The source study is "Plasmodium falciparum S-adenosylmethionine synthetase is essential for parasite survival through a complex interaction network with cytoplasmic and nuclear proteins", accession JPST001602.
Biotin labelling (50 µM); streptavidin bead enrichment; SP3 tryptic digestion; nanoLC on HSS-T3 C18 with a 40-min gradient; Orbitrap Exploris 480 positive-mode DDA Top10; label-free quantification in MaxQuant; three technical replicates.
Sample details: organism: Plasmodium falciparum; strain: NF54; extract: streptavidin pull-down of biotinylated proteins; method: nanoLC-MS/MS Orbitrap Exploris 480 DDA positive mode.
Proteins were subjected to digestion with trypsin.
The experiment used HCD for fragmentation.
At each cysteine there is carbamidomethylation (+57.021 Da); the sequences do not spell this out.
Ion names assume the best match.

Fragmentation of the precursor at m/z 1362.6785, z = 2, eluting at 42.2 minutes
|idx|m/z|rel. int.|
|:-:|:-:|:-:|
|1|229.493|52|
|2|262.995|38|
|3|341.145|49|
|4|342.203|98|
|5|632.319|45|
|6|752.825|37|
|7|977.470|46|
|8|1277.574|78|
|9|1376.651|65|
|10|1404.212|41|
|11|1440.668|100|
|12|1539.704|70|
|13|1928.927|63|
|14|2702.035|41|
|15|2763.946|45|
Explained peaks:
| m/z | ion |
|---|---|
| 1440.67 | y12 |
| 342.20 | b3 |
| 1277.57 | y11 |
| 1539.70 | y13 |
| 1376.65 | y12-CH4SO |
| 341.15 | int. NPE |
| 977.47 | y8 |
Candidate peptides: {"LIDIYNPENIVYGGWDINNM(ox)NLK": "60%"}
Observed mass: 2723.342 Da